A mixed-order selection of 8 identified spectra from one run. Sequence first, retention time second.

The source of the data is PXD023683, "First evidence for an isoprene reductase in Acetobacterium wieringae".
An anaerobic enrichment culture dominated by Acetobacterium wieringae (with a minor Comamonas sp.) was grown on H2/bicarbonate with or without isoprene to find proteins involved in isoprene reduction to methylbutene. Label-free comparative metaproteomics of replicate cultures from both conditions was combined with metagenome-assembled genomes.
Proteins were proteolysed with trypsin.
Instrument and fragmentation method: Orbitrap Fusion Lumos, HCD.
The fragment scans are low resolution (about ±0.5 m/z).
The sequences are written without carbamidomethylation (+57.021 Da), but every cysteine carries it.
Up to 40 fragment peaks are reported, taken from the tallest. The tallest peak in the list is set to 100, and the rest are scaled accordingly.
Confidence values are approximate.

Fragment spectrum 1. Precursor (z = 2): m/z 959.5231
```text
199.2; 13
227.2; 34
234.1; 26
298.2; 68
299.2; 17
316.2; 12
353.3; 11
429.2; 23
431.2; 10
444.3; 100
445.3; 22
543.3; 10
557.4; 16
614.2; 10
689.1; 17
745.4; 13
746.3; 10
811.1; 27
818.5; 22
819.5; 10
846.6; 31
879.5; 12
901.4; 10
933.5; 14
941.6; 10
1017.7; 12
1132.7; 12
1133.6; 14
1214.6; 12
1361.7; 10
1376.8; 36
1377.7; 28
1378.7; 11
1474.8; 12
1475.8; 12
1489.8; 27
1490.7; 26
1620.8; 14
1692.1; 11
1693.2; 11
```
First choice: LLAMIDEDAKNFLPLSK [99%]
Annotation: a2 = 199.2, b2 = 227.2, y2 = 234.1, b3 = 298.2, b4 = 429.2, y4 = 444.3, y4 isotope = 445.3, y5 = 557.4, y12^2+ = 689.1, y13^2+ = 745.4, y14^2+ = 811.1, y7 = 818.5, y7 isotope = 819.5, y15^2+ = 846.6, b8 = 901.4, y9 = 1017.7, y10 = 1132.7, b11 = 1214.6, b12 = 1361.7, y12 = 1376.8, y12 isotope = 1377.7, b13 = 1474.8, b13 isotope = 1475.8, y13 = 1489.8, y13 isotope = 1490.7, y14 = 1620.8, y15 = 1692.1, y15 isotope = 1693.2
RT (min): 39.2

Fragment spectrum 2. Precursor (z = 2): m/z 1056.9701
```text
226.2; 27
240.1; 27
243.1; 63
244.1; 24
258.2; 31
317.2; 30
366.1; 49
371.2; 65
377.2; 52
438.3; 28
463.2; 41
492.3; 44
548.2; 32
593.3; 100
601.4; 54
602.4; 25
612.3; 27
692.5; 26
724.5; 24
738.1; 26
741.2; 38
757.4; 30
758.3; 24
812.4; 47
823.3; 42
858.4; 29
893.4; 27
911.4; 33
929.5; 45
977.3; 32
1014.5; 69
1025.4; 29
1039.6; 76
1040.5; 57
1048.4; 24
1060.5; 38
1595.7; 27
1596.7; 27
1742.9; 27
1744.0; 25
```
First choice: NQQFGADYEMATGVYYQK [99%]
Annotation: b2-NH3 = 226.2, b2 = 243.1, b3 = 371.2, y3 = 438.3, y4 = 601.4, y4 isotope = 602.4, y6 = 757.4, y7 = 858.4, y8 = 929.5, a9 = 1025.4, y9 = 1060.5, y14 = 1595.7, y14 isotope = 1596.7, y15 = 1742.9, y15 isotope = 1744.0
RT (min): 33.7

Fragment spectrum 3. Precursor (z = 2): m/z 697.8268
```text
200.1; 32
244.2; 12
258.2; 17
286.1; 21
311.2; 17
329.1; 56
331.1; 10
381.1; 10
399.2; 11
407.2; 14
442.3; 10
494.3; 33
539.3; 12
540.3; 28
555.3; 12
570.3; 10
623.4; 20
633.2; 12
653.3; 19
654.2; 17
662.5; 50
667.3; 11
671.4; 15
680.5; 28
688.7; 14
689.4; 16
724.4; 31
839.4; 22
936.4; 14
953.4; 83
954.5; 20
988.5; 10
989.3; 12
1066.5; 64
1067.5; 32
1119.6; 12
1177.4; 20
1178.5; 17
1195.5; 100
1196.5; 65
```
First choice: AKELNDTESMEK [99%]
Annotation: b2 = 200.1, y2-H2O = 258.2, b3-H2O = 311.2, b3 = 329.1, y3 = 407.2, b4 = 442.3, y4 = 494.3, b5-NH3 = 539.3, y5 = 623.4, b6-H2O or y11-H2O^2+ = 653.3, y11^2+ = 662.5, b6 = 671.4, y6 = 724.4, y7 = 839.4, y8-NH3 = 936.4, y8 = 953.4, y8 isotope = 954.5, b9 = 988.5, y9 = 1066.5, y9 isotope = 1067.5, b10 = 1119.6, y10 = 1195.5, y10 isotope = 1196.5
RT (min): 22.7

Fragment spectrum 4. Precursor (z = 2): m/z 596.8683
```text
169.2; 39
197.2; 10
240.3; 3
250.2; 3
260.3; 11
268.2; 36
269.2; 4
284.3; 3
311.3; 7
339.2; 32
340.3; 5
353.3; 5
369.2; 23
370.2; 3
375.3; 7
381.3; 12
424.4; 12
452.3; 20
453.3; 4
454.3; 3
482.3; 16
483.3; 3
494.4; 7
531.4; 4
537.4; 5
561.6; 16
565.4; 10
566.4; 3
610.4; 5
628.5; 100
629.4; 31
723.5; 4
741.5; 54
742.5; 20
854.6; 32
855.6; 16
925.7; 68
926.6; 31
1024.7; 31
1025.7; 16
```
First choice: APVAILPGVDIK [99%]
Annotation: b2 = 169.2, a3 = 240.3, b3-H2O = 250.2, y2 = 260.3, b3 = 268.2, a4 = 311.3, b4 = 339.2, y3 = 375.3, a5 = 424.4, b5 = 452.3, b5 isotope = 453.3, y5 = 531.4, a6 = 537.4, y11^2+ = 561.6, b6 = 565.4, b6 isotope = 566.4, y6-H2O = 610.4, y6 = 628.5, y6 isotope = 629.4, y7-H2O = 723.5, y7 = 741.5, y7 isotope = 742.5, y8 = 854.6, y8 isotope = 855.6, y9 = 925.7, y9 isotope = 926.6, y10 = 1024.7, y10 isotope = 1025.7
RT (min): 37.1

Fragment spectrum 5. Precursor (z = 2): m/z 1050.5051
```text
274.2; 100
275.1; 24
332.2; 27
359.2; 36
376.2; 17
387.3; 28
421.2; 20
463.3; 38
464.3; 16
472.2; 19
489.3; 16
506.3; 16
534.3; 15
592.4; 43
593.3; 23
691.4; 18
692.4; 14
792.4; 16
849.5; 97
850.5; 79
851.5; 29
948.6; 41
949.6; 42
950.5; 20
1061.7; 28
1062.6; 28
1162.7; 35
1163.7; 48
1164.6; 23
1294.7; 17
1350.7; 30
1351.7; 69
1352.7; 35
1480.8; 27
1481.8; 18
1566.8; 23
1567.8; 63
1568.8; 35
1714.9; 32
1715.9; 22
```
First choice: TGDIFSEGMTLVGTVEMGQK [99%]
Annotation: b3 = 274.2, y3 = 332.2, a4 = 359.2, b4 = 387.3, y4 = 463.3, y4 isotope = 464.3, a5 = 506.3, b5 = 534.3, y5 = 592.4, y6 = 691.4, y7 = 792.4, y8 = 849.5, y9 = 948.6, y10 = 1061.7, y11 = 1162.7, y13 = 1350.7, a15 = 1480.8, y15 = 1566.8
RT (min): 42.4

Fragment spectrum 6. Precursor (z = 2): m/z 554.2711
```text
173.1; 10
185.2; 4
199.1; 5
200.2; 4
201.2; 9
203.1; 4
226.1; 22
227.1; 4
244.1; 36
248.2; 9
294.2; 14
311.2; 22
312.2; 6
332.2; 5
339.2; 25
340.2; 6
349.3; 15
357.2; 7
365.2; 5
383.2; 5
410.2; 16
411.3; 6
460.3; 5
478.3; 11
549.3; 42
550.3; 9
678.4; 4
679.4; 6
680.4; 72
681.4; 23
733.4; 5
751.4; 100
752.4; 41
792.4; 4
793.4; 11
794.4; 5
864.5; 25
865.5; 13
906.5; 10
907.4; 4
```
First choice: ENIAMAETTK [99%]
Annotation: b2-H2O = 226.1, b2 = 244.1, y2 = 248.2, b3-H2O = 339.2, y3 = 349.3, b3 = 357.2, b4-H2O = 410.2, y4-H2O = 460.3, y4 = 478.3, y5 = 549.3, y5 isotope = 550.3, y6 = 680.4, y6 isotope = 681.4, y7-H2O = 733.4, y7 = 751.4, y7 isotope = 752.4, y8 = 864.5, y8 isotope = 865.5
RT (min): 25.9

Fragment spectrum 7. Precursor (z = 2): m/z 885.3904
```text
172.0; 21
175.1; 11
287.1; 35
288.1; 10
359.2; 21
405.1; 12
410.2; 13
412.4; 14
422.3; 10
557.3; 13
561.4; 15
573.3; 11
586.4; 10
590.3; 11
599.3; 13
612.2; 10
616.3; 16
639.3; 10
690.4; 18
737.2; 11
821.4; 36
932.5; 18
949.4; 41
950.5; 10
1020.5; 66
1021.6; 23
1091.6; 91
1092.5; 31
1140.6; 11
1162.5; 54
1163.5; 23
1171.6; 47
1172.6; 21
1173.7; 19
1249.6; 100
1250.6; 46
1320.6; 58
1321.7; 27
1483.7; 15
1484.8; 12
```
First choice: NGDYASAAAQMESDIAR [99%]
Annotation: b2 = 172.0, y1 = 175.1, b3 = 287.1, y3 = 359.2, a4 = 422.3, y5 = 561.4, b6-H2O = 590.3, y12-H2O^2+ = 616.3, y6 = 690.4, y7 or b9 = 821.4, y8 or b10 = 949.4, y9 = 1020.5, y9 isotope = 1021.6, y10 = 1091.6, y10 isotope = 1092.5, y11 = 1162.5, y11 isotope = 1163.5, y12 = 1249.6, y12 isotope = 1250.6, y13 = 1320.6, y13 isotope = 1321.7, y14 = 1483.7, y14 isotope = 1484.8
RT (min): 33.7

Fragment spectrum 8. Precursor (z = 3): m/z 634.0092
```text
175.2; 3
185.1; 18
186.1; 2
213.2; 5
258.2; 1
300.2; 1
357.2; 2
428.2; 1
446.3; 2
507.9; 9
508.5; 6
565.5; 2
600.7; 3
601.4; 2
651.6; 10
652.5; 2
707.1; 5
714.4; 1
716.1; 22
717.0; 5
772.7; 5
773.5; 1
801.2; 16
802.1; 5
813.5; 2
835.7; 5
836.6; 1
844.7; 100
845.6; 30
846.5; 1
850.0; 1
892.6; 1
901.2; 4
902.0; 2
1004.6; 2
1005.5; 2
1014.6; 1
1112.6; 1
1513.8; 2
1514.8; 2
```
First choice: VISGIETADAIVAVDRDR [99%]
Annotation: y1 = 175.2, a2 = 185.1, b2 = 213.2, b3 = 300.2, y3 = 446.3, y9^2+ = 507.9, y11^2+ = 600.7, y12^2+ = 651.6, y13-H2O^2+ = 707.1, y13^2+ = 716.1, y14^2+ = 772.7, y15^2+ = 801.2, y7-NH3 = 813.5, y16-H2O^2+ = 835.7, y16^2+ = 844.7, y17^2+ = 901.2, y9 = 1014.6
RT (min): 34.7